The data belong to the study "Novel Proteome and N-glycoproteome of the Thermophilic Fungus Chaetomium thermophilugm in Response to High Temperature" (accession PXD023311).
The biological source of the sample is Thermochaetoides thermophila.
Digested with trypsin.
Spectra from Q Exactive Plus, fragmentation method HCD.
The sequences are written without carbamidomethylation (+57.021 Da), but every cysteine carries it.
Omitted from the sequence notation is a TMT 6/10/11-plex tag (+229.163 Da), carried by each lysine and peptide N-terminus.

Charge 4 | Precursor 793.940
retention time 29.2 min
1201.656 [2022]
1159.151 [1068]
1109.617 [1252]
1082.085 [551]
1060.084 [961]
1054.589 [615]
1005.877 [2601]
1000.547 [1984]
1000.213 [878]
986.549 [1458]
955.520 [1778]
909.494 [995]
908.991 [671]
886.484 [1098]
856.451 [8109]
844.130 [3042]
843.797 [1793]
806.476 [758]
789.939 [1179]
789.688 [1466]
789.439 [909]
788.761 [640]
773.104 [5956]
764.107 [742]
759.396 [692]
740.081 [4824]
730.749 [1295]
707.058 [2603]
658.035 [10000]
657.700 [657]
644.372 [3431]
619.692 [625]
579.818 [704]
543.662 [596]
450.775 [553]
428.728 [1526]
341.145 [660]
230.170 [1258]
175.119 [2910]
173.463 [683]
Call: SAVGSLREEIKPMDFVVPDQIIDR
P(correct): 0.99
Other possibilities: none
Mods: only the fixed ones
Calculated monoisotopic mass: 3171.7368 Da
Intensity explained: 88%
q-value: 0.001
Protein match: S-methyl-5'-thioadenosine phosphorylase (CTHT_0044080, G0S904)
Location: 96-119
Protein's organism: Chaetomium thermophilum
Observed mass: 3171.731 Da
Order not shown by the fragments: S1-R7, I10-K11, P12-M13, I21-D23
Peak annotations: 175.119 (y1); 230.170 (intact tag); 341.145 (internal-PDQ); 428.728 (y7(2+)); 450.775 (b7(2+)); 543.662 (b11(3+)); 579.818 (b9(2+)); 619.692 (b13(3+)); 644.372 (y5); 658.035 (b14(3+)); 707.058 (b15(3+)); 740.081 (b16(3+)); 759.396 (y6); 773.104 (b17(3+)); 789.439 (parent-H2O(4+)); 789.688 (parent-NH3(4+)); 789.939 (parent-NH3(4+) isotope); 806.476 (b11-NH3(2+)); 843.797 (b19(3+)); 844.130 (b19(3+) isotope); 856.451 (y7); 886.484 (b20(3+)); 955.520 (y8); 986.549 (b14(2+)); 1000.213 (b23(3+)); 1000.547 (b23(3+) isotope); 1054.589 (y9); 1060.084 (b15(2+)); 1109.617 (b16(2+)); 1159.151 (b17(2+)); 1201.656 (y10)